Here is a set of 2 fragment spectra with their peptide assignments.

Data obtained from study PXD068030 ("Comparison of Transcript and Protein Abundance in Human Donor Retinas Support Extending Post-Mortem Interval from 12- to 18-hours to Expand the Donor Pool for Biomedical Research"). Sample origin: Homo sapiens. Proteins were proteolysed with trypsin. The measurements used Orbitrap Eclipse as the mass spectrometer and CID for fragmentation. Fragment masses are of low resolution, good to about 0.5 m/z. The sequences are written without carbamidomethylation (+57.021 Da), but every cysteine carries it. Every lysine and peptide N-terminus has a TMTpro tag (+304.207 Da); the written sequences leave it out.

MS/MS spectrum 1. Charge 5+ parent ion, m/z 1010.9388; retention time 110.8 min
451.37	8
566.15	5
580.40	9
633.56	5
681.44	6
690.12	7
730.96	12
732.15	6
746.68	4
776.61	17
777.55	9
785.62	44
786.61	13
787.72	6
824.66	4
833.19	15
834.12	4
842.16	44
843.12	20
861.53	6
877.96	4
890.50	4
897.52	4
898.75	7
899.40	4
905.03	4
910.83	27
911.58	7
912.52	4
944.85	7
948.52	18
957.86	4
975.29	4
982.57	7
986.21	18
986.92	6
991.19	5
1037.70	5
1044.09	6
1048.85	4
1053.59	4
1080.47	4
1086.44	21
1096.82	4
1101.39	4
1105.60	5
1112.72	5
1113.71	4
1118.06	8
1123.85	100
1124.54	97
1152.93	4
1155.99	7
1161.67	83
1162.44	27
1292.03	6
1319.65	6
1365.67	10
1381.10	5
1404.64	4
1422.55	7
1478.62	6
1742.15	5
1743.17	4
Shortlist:
1. SYPGSQLDILIDQGKDDQFLLDGQLLPDNFIAACTEK [0.90]
Fragment assignments: y1 = 451.37, y2 = 580.40, y3 = 681.44, y11++ = 785.62, y12++ = 842.16, y15++ = 991.19, y18++ = 1161.67, b7 = 1037.70, b15++ = 1112.72, b19++ = 1365.67, y11-H2O++ = 776.61, a8 = 1124.54

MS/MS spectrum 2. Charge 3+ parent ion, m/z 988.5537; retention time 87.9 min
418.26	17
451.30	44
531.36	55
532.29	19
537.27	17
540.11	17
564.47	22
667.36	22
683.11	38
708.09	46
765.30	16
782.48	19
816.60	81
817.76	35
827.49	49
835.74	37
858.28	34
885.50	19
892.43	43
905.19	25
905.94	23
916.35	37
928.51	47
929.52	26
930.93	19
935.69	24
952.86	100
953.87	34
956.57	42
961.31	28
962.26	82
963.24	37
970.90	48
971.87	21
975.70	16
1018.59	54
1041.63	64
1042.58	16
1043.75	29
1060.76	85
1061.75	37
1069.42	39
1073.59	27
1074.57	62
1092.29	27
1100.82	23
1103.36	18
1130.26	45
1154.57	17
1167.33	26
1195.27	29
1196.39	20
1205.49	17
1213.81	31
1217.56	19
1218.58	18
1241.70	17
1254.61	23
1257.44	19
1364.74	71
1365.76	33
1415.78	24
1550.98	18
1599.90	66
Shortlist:
1. IIPSTPFPQEGQPLILTCESK [0.99]
Fragment assignments: y1 = 451.30, y3 = 667.36, y4 = 827.49, y5 = 928.51, y6 = 1041.63, y7 = 1154.57, y9 = 1364.74, y9++ = 683.11, y14++ = 952.86, y16++ = 1074.57, y19++ = 1217.56, b1 = 418.26, b2 = 531.36, b5 = 816.60, b7 = 1060.76, b10++ = 708.09, b12 = 1599.90, b14++ = 905.94, b15++ = 962.26, b16++ = 1018.59, b17++ = 1069.42, b19++ = 1213.81, b20++ = 1257.44, b2 13C = 532.29, b5 13C = 817.76, y5 13C = 929.52, y6 13C = 1042.58, b7 13C = 1061.75, y9 13C = 1365.76